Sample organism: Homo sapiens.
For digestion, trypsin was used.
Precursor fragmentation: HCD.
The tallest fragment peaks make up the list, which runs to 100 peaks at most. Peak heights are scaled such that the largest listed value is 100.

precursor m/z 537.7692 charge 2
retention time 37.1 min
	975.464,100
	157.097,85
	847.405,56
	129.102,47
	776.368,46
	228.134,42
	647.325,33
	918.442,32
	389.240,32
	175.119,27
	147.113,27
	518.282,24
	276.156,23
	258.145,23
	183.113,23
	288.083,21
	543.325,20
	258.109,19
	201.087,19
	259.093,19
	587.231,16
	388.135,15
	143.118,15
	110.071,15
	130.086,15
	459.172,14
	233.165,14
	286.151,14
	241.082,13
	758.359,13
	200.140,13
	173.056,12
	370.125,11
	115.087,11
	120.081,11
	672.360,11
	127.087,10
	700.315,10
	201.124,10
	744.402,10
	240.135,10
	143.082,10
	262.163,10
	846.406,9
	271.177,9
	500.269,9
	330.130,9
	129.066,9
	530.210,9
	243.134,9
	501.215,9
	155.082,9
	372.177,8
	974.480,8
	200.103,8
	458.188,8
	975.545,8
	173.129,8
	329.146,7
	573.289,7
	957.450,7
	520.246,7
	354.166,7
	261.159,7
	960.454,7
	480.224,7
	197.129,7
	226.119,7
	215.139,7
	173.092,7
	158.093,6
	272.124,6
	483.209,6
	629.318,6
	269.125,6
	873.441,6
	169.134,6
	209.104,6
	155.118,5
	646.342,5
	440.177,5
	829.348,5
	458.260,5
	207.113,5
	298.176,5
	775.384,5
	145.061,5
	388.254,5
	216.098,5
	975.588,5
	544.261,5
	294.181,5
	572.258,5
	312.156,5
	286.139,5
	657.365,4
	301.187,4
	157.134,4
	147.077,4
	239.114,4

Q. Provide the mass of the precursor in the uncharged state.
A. 1073.524 Da. Working: subtract the proton mass 1.00728 from the m/z, then multiply by 2.

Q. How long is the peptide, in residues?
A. Peptide length = 10 residues.

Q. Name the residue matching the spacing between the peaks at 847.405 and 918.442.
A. Gap of 71.037 observed, consistent with residue mass 71.037 for alanine (A).

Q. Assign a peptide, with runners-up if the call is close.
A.
  VGAAEEELQ[+0.9840]K (prob. 99%)

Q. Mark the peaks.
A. y9 975.464 | b2 157.097 | y7 847.405 | a2 129.102 | y6 776.368 | b3 228.134 | y5 647.325 | y8 918.442 | y3 389.240 | y1 147.113 | y4 518.282 | y2 276.156 | y2-H2O 258.145 | internal AE 201.087 | internal EE 259.093 | internal EEE 388.135 | y1-NH3 130.086 | internal AEEE 459.172 | internal EE-H2O 241.082 | y6-H2O 758.359 | a3 200.140 | internal EEE-H2O 370.125 | internal AA-CO 115.087 | internal AA 143.082 | y4-H2O 500.269 | internal AEE 330.130 | internal GA 129.066 | internal EL 243.134 | internal EEL 372.177 | internal GAA 200.103 | internal GAAE 329.146 | y9-H2O 957.450 | internal EEL-H2O 354.166 | internal EL-CO 215.139 | internal AE-CO 173.092 | internal AAE 272.124 | y5-H2O 629.318

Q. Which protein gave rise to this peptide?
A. Ribosome-binding protein 1 (RRBP1, Q9P2E9), residues 1160 to 1169.